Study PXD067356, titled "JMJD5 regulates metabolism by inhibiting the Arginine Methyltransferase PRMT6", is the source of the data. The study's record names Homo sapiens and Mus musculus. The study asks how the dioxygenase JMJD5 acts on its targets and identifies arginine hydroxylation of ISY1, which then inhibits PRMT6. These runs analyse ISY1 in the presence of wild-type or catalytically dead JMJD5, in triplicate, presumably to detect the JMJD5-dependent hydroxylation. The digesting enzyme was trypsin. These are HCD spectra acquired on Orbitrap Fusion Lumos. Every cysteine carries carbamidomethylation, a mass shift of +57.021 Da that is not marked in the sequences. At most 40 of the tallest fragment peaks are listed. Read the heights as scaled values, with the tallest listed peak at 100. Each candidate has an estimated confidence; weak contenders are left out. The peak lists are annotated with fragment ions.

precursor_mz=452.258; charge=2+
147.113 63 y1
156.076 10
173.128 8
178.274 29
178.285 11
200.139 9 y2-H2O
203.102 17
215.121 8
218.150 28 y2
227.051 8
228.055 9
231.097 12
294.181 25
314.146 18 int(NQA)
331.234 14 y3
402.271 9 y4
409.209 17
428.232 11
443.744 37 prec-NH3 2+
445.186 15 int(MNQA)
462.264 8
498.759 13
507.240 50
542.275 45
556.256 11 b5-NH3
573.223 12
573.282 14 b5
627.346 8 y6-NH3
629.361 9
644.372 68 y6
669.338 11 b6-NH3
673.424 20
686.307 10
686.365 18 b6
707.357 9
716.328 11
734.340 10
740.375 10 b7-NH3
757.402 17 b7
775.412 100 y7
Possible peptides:
1. KMNQALAK (confident)
Formula: C38H70N12O11S; Calculated mass: 902.5008 Da; Bond coverage: 6 of 7; Taxon: Homo sapiens; Precursor neutral mass: 902.501 Da; Residues whose order the peaks leave open: N3-Q4